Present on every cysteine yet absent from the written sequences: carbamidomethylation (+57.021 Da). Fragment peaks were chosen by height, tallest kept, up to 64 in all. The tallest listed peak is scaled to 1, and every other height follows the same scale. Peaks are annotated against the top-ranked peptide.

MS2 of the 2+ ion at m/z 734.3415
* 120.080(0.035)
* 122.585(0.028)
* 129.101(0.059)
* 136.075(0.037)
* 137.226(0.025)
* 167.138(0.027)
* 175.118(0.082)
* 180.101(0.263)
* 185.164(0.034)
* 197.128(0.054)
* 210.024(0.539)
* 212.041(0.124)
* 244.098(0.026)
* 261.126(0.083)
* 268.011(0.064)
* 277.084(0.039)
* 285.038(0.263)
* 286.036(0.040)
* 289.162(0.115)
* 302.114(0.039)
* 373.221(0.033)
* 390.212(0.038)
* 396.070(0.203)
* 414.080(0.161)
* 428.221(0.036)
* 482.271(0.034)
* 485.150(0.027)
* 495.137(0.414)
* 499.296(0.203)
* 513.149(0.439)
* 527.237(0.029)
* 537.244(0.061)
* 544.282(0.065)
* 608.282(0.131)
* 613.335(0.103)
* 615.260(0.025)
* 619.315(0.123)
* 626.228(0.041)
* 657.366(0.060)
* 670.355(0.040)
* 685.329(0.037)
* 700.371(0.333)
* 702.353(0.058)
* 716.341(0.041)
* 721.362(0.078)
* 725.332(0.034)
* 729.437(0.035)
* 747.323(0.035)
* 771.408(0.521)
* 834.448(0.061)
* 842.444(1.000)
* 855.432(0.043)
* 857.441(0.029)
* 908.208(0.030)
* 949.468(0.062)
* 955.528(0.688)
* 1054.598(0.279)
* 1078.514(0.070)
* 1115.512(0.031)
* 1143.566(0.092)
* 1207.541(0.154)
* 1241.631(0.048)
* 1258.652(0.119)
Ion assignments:
ion	m/z
y1	175.118
b2-CH4SO	197.128
b2	261.126
y3	390.212
y4	537.244
y5-CH4SO	544.282
y5	608.282
y6-CH4SO	657.366
y6	721.362
prec-H2O^2+	725.332
b6	747.323
y7	834.448
y8	949.468
y9	1078.514
y10-CH4SO	1143.566
y10	1207.541
Assignment: LM[+15.9949]EEDLLAM[+15.9949]QSR (fairly high)
Modified residues: oxidation on M2 and oxidation on M9
Calculated mass: 1466.6745 Da
Precursor mass error: -4.1 ppm
Matched intensity: 14%
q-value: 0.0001
From protein: Spindle-defective protein 5 (spd-5, P91349)
Protein positions: 127-138
Taxon: Caenorhabditis elegans

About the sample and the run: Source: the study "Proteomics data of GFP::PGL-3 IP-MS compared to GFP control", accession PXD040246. The sample was prepared from Caenorhabditis elegans. Proteolytic enzyme: trypsin. Spectra were recorded on Orbitrap Exploris 480 using HCD fragmentation.